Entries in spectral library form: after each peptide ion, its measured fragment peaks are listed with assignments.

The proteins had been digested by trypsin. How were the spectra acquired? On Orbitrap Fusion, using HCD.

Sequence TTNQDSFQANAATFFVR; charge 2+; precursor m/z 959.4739
(110.07, 20%)
(112.81, 9%)
(120.08, 42%) <immonium F>
(129.07, 9%)
(129.10, 50%)
(130.09, 22%)
(133.09, 21%)
(136.08, 20%)
(137.87, 10%)
(140.62, 11%)
(147.12, 12%)
(169.10, 12%)
(173.41, 23%)
(175.12, 47%) <y1>
(188.58, 10%)
(201.13, 20%)
(203.10, 14%) <b2>
(234.15, 19%)
(240.14, 18%)
(243.11, 22%) <int. NQ>
(244.17, 18%)
(274.19, 15%) <y2>
(283.14, 18%)
(297.12, 14%)
(334.18, 18%)
(358.14, 20%) <int. NQD>
(403.87, 14%)
(421.26, 31%) <y3>
(428.16, 13%)
(470.14, 31%)
(568.33, 20%) <y4>
(669.38, 25%) <y5>
(670.39, 20%)
(740.42, 38%) <y6>
(806.36, 17%)
(811.45, 28%) <y7>
(813.03, 31%)
(860.64, 41%)
(860.83, 21%)
(904.45, 15%)
(919.47, 20%)
(925.50, 82%) <y8>
(950.47, 19%) <parent-18^2+>
(996.54, 100%) <y9>
(997.53, 37%)
(1107.56, 22%) <y10-17>
(1124.60, 81%) <y10>
(1158.04, 18%)
(1210.61, 20%)
(1255.68, 64%)
(1256.68, 69%)
(1271.66, 42%) <y11>
(1314.70, 16%)
(1331.64, 19%)
(1358.70, 56%) <y12>
(1473.73, 53%) <y13>
(1503.82, 19%)
(1505.85, 16%)
Confidence: 99%

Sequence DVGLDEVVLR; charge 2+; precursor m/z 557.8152
(119.64, 2%)
(120.08, 3%)
(127.09, 5%)
(129.10, 17%)
(129.11, 3%)
(130.09, 5%)
(136.08, 5%)
(143.12, 15%) <int. GL-28>
(143.98, 3%)
(147.11, 11%)
(163.73, 4%)
(163.75, 3%)
(171.11, 7%) <int. GL>
(173.43, 11%)
(175.12, 13%) <y1>
(185.17, 5%)
(187.11, 100%) <a2>
(189.09, 11%)
(211.15, 5%)
(211.81, 4%)
(215.10, 27%) <b2>
(217.08, 12%) <int. DE-28>
(242.15, 5%)
(245.08, 6%) <int. DE>
(260.20, 7%)
(272.13, 27%) <b3>
(274.11, 9%)
(288.21, 6%) <y2>
(344.15, 4%) <int. DEV>
(345.18, 6%)
(357.21, 4%)
(357.25, 33%)
(387.28, 8%) <y3>
(470.34, 10%)
(486.35, 9%) <y4>
(615.39, 14%) <y5>
(644.44, 7%)
(730.42, 49%) <y6>
(743.51, 11%)
(843.50, 6%) <y7>
(844.51, 6%)
(899.61, 10%)
(900.53, 70%) <y8>
Confidence: 99%

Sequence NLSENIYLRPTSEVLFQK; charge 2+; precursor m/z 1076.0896
(110.07, 13%)
(116.07, 12%)
(120.08, 51%) <immonium F>
(128.96, 13%)
(129.10, 42%) <y1-18>
(130.09, 23%) <y1-17>
(136.08, 30%) <immonium Y>
(142.56, 14%)
(147.11, 49%) <y1>
(153.14, 13%)
(175.12, 25%)
(183.11, 16%)
(200.14, 51%) <a2>
(228.14, 62%) <b2>
(244.10, 20%) <int. EN>
(257.16, 42%) <y2-18>
(258.15, 73%) <y2-17>
(275.18, 52%) <y2>
(276.14, 42%) <int. FQ>
(292.17, 25%)
(387.21, 29%)
(422.25, 100%) <y3>
(444.22, 24%) <b4>
(535.33, 35%) <y4>
(538.29, 19%)
(558.26, 37%) <b5>
(627.34, 26%)
(664.73, 34%)
(759.40, 31%) <b13^2+>
(800.51, 30%)
(803.41, 21%)
(808.06, 20%)
(809.45, 22%)
(842.13, 21%)
(854.48, 23%) <y14^2+>
(906.40, 39%)
(959.54, 44%)
(963.03, 40%)
(965.37, 25%)
(974.77, 25%)
(983.28, 42%)
(984.10, 35%)
(986.76, 30%)
(990.45, 43%)
(1041.73, 27%)
(1049.58, 27%)
(1058.10, 25%)
(1059.59, 29%)
(1067.58, 67%) <parent-17^2+>
(1068.56, 42%)
(1103.61, 30%) <b9>
(1204.68, 26%) <y10>
(1480.84, 32%) <y12>
(1517.76, 28%) <b13>
(1518.73, 29%)
(1616.83, 35%) <b14>
(1730.94, 56%)
(1878.03, 34%)
Confidence: 99%